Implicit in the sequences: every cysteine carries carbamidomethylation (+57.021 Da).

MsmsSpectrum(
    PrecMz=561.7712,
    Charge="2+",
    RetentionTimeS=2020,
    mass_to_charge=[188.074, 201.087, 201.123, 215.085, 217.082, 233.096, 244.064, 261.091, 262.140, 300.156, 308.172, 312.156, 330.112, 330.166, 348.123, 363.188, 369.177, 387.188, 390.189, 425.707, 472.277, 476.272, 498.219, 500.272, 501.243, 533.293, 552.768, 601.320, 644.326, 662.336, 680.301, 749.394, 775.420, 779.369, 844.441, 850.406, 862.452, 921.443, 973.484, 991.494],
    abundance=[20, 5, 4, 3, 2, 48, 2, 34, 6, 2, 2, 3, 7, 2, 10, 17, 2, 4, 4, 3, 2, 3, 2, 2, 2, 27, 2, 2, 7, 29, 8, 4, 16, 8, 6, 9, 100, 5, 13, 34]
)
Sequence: MESLEGLTDK (confidence 99%)
Error: +0.4 ppm
Share of listed intensity explained: 82%
Protein: NADH dehydrogenase-like protein (CTHT_0014320, G0S1P3)
Position in protein: 72-81
Taxon: Chaetomium thermophilum
Measured neutral mass: 1121.528 Da
Fragment matches: 201.123 [int SL]; 217.082 [int ES]; 233.096 [a2]; 261.091 [b2]; 262.140 [y2]; 300.156 [int LEG]; 312.156 [int ESL-H2O]; 330.112 [b3-H2O]; 330.166 [int ESL]; 348.123 [b3]; 363.188 [y3]; 387.188 [int SLEG]; 476.272 [y4]; 533.293 [y5]; 552.768 [precursor-H2O++]; 644.326 [y6-H2O]; 662.336 [y6]; 775.420 [y7]; 844.441 [y8-H2O]; 862.452 [y8]; 973.484 [y9-H2O]; 991.494 [y9]

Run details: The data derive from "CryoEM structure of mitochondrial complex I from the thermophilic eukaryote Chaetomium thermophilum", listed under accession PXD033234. Sample organism: Thermochaetoides thermophila. Sample details: material: purified mitochondrial complex I. Protease: trypsin. Peptides were fragmented with HCD and the spectra were recorded on Orbitrap Fusion Lumos.